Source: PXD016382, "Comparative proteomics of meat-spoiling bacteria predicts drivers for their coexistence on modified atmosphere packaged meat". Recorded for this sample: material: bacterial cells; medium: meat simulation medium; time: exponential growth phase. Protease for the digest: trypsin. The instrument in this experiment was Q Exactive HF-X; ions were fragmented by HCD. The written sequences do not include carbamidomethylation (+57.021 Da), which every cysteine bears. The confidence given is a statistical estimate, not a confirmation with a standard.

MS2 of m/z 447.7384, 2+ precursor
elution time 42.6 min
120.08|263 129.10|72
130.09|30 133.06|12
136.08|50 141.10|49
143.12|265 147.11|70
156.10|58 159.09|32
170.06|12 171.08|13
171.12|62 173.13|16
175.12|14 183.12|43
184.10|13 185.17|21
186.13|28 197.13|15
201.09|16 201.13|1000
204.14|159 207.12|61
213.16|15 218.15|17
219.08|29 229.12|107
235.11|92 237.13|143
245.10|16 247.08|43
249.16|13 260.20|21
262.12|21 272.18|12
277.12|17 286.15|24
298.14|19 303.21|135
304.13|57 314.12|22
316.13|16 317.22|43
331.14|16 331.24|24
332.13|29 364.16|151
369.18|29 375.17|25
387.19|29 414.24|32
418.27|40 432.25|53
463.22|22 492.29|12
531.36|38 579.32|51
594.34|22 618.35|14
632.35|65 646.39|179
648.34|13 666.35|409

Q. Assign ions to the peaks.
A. 120.08 (immonium F); 129.10 (y1-H2O); 130.09 (y1-NH3); 147.11 (y1); 186.13 (y2-H2O); 201.13 (a2); 204.14 (y2); 207.12 (int. SF-CO); 229.12 (b2); 235.11 (int. SF); 277.12 (int. FE); 286.15 (int. EVG); 298.14 (b3-H2O); 303.21 (y3); 364.16 (int. SFE); 414.24 (y4-H2O); 432.25 (y4); 463.22 (b4); 579.32 (y5); 648.34 (y6-H2O); 666.35 (y6)

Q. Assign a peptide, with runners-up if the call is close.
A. DISFEVGK
Assignment confidence: confident, 99%

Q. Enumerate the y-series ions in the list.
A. y1, y2, y3, y4, y5 and y6.

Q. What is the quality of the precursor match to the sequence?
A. By calculation the m/z is 447.7320, which means an error of +14.3 ppm.

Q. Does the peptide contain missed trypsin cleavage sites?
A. Missed sites: 0.

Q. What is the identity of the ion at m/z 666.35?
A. The ion y6 accounts for m/z 666.35: the last 6 residues (SFEVGK), charge 1+.